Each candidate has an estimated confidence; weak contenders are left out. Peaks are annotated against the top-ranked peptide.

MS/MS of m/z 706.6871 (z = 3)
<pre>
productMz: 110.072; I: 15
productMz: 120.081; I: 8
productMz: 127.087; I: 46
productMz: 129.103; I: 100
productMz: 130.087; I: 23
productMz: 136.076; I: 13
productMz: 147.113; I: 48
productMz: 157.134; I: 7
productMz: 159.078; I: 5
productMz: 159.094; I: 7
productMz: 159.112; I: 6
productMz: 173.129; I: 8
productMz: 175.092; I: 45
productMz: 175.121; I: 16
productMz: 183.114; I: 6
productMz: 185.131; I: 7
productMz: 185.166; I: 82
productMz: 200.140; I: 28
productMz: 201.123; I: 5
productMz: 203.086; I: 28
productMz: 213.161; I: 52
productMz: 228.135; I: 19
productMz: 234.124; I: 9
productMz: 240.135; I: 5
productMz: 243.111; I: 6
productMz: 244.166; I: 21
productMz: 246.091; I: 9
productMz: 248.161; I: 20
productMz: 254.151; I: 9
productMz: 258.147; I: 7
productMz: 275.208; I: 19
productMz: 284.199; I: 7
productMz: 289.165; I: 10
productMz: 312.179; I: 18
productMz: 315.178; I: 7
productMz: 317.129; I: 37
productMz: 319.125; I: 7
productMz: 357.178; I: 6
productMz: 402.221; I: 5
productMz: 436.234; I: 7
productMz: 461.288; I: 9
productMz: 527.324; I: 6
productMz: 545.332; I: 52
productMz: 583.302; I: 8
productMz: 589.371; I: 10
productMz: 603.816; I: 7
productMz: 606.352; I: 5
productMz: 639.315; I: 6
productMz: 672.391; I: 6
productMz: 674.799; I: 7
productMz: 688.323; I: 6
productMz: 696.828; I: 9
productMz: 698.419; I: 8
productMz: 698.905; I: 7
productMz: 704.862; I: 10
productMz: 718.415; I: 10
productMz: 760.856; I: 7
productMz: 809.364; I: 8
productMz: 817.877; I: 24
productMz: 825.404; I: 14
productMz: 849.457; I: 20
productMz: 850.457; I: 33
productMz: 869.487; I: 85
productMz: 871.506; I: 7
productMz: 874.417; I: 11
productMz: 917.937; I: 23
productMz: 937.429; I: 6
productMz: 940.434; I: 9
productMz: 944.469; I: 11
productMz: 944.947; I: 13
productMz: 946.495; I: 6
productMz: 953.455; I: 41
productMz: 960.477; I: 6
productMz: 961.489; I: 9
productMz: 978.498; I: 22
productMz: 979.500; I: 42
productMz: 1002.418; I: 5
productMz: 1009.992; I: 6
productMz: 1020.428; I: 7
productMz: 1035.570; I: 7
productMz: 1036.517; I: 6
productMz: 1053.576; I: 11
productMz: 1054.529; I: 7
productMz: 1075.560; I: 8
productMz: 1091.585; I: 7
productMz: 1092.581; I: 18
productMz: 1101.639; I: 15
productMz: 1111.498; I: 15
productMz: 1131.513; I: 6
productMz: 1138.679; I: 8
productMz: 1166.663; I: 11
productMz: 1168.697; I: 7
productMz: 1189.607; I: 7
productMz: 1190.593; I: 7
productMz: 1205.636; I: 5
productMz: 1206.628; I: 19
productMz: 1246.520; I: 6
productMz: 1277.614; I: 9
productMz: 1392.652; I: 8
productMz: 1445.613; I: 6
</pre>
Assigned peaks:
129.103 y1-H2O
130.087 y1-NH3
147.113 y1
159.094 immonium W
185.166 a2
213.161 b2
275.208 y2
284.199 b3
461.288 y3
639.315 y10++
688.323 y11-NH3++
696.828 y11++
760.856 y12++
809.364 y13-NH3++
817.877 y13++
874.417 y14++
917.937 y15++
944.947 y16-NH3++
953.455 y16++
1009.992 y17++
1075.560 y8
1190.593 y9
1277.614 y10
1392.652 y11
Peptide: VLASLNQDSDEERAEWKK, almost certain
Mods: none; Chemical formula: C90H144N26O33; Monoisotopic mass: 2117.0389 Da; Error: +0.3 ppm; Cleavages seen: 13 of 17; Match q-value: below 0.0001; Residues whose order the peaks leave open: E11-E15
Probably co-isolated: RLAQVVSDPSLTK/2 at m/z 707.41, with y2 248.161, y5 545.332, b8 869.487, b10 1053.576, b11 1166.663

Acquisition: The sample was digested using trypsin. Ions fragmented via HCD.